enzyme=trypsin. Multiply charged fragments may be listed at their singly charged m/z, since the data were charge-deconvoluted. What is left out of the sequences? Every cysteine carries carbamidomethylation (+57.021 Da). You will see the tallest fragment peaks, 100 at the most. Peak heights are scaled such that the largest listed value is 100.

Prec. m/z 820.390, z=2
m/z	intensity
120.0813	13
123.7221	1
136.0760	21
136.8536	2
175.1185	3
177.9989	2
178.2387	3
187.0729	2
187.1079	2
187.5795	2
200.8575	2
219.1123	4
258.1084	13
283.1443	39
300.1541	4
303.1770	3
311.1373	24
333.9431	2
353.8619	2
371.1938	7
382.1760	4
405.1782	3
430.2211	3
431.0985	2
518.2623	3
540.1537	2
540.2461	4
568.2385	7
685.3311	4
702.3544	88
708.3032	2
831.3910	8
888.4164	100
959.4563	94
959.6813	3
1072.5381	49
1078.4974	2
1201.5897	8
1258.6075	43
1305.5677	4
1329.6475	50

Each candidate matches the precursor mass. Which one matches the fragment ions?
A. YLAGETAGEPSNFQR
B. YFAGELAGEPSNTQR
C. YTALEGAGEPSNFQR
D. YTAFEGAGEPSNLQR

Option B: YFAGELAGEPSNTQR.

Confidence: 0.99
Assignments:
immonium F: 120.0813
immonium Y: 136.0760
y1: 175.1185
int GE: 187.0729
int FA: 219.1123
int AGE: 258.1084
a2: 283.1443
int GEL: 300.1541
y2: 303.1770
b2: 311.1373
int AGEL: 371.1938
b3: 382.1760
int FAGE: 405.1782
y4: 518.2623
a5: 540.2461
b5: 568.2385
y6-NH3: 685.3311
y6: 702.3544
y7: 831.3910
y8: 888.4164
y9: 959.4563
y10: 1072.5381
y11: 1201.5897
y12: 1258.6075
y13: 1329.6475